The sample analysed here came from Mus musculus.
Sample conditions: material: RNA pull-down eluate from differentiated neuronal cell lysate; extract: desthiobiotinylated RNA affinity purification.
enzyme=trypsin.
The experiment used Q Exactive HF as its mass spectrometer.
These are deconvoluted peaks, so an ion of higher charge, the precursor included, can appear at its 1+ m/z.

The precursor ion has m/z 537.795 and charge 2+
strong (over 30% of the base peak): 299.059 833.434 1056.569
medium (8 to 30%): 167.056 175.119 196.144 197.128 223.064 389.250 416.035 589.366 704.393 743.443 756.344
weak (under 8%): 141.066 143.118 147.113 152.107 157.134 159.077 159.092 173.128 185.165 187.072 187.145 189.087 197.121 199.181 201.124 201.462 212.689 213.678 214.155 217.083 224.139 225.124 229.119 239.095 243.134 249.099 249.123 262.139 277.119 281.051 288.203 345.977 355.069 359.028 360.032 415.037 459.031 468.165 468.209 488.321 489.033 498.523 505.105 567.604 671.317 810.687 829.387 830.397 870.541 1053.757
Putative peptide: QLEDTVTLR
Confidence: 99%
Could also be: none
Formula: C45H79N13O17
From protein: Serine/threonine-protein kinase MRCK beta (Cdc42bpb, Q7TT50)
Protein's organism: Mus musculus
Precursor neutral mass: 1073.575 Da
Residues the ladder does not order: Q1-L2
Marked peaks:
833.434: y7
589.366: y5
389.250: y3
704.393: y6
175.119: y1
225.124: b2-NH3
214.155: a2
488.321: y4
224.139: b2-H2O
468.209: b4-H2O
288.203: y2